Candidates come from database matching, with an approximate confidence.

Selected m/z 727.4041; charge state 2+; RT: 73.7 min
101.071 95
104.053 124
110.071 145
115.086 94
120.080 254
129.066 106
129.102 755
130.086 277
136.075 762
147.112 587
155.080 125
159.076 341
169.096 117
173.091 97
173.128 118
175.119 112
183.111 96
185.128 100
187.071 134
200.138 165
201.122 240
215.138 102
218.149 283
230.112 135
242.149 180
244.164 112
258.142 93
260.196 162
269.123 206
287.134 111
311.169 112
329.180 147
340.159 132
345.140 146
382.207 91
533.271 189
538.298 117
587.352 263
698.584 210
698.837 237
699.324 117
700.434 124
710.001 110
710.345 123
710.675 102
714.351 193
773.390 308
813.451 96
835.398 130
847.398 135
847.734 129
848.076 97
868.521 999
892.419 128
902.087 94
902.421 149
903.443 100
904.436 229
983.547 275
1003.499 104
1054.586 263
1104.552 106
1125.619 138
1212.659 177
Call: AGISAADPAIGAQIAK (0.99)
Modified residues: none | Molecular formula: C63H108N18O21 | Calculated monoisotopic mass: 1452.7936 Da | Mass error: +0.0 ppm | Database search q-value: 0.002 | Precursor neutral mass: 1452.794 Da | Termini: one end was not made by the enzyme
Annotation:
* 147.11 = y1
* 218.15 = y2
* 587.35 = y6
* 700.43 = y7
* 868.52 = y9
* 983.55 = y10
* 1054.59 = y11
* 1125.62 = y12
* 1212.66 = y13
* 129.07 = b2
* 242.15 = b3
* 329.18 = b4
* 129.10 = y1-H2O
* 130.09 = y1-NH3
* 200.14 = y2-H2O
* 201.12 = y2-NH3
* 311.17 = b4-H2O
* 382.21 = b5-H2O
* 101.07 = a2
* 230.11 = internal SAA
* 258.14 = internal GIS
* 345.14 = internal SAAD
* 538.30 = internal PAIGAQ

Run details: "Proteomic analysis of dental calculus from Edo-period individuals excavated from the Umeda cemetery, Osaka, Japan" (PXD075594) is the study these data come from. Sample conditions: organism: Homo sapiens; material: dental calculus (archaeological). The protease used was trypsin. The instrument was Q Exactive Plus, and the fragmentation method was HCD.